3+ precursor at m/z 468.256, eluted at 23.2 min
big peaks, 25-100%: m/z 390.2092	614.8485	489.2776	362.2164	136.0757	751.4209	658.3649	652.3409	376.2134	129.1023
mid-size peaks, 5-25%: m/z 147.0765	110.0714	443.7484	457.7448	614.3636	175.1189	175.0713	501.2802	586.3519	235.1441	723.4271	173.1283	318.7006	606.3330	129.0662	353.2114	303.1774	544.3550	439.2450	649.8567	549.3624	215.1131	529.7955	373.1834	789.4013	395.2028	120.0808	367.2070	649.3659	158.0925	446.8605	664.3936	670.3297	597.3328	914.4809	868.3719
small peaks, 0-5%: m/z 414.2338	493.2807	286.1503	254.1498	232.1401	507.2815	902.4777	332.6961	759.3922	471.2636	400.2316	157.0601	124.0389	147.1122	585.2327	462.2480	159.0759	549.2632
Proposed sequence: SSGLRLHYVSAGR, near certain
Modifications: none; Formula: C60H99N21O18; Theoretical neutral mass: 1401.7477 Da; Intensity explained: 76%; Bond coverage: 11 of 12; Order taken from the database: G3-L4
What each peak is: imm. H = 110.0714, int(AG) = 129.0662, imm. Y = 136.0757, a2+ = 147.0765, b2-H2O+ = 157.0601, y1-NH3+ = 158.0925, int(SA) = 159.0759, b2+ = 175.0713, y1+ = 175.1189, y2-NH3+ = 215.1131, y2+ = 232.1401, y3-NH3+ = 286.1503, y3+ = 303.1774, b7-H2O++ = 367.2070, y4-NH3+ = 373.1834, b7++ = 376.2134, y4+ = 390.2092, y7++ = 395.2028, y12+++ = 439.2450, b8++ = 457.7448, precursor-H2O+++ = 462.2480, y5-H2O+ = 471.2636, y5+ = 489.2776, b5+ = 501.2802, b9++ = 507.2815, y9++ = 529.7955, b6-NH3+ = 597.3328, y11-NH3++ = 606.3330, b6+ = 614.3636, y11++ = 614.8485, y12-H2O++ = 649.3659, y12-NH3++ = 649.8567, y6+ = 652.3409, y12++ = 658.3649, a7+ = 723.4271, b7+ = 751.4209, y7+ = 789.4013, y8+ = 902.4777, b8+ = 914.4809

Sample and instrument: The sample: run type: standard. The technique used to fragment the peptides was HCD. These are synthetic peptides, not a digest.